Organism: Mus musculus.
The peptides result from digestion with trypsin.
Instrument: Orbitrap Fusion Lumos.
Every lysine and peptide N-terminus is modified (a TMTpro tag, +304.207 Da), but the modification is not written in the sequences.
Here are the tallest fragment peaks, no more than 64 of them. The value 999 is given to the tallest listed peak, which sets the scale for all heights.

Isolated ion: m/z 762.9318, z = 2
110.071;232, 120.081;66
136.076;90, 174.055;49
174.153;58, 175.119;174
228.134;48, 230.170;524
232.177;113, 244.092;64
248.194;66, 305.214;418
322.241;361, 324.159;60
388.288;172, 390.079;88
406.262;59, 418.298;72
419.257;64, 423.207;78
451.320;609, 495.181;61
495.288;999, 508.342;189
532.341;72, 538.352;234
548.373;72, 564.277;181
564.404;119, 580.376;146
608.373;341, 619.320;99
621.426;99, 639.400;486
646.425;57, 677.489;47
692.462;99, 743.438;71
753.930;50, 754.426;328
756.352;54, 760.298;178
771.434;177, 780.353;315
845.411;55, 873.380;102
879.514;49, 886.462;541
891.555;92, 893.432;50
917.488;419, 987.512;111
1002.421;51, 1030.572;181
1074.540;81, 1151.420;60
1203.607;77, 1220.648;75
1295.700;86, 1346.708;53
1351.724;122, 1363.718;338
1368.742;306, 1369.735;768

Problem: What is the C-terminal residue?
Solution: K = lysine.

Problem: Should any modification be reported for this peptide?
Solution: Yes, the peptide carries oxidation to kynurenine on W1.

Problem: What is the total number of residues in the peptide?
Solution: Residue count: 7.

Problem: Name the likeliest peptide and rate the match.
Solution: W(kyn)IYDTSK
ID confidence: 90%
Competing matches: nothing close

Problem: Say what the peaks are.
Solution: y(1) (451.32) | y(2) (538.35) | y(3) (639.40) | y(4) (754.43) | y(5) (917.49) | y(6) (1030.57) | b(1) (495.29) | b(2) (608.37) | b(3) (771.43) | b(4) (886.46) | b(5) (987.51) | b(6) (1074.54) | a(2) (580.38) | a(3) (743.44) | precursor-H2O^2 (753.93) | imm Y (136.08) | intact tag (305.21)

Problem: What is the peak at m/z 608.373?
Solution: The peak at m/z 608.373 belongs to b(2), i.e. the first 2 residues (WI), charge 1+.

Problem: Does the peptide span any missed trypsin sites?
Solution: None present.

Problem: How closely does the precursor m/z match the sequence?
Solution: theoretical_mz=762.9313; error=+0.6 ppm.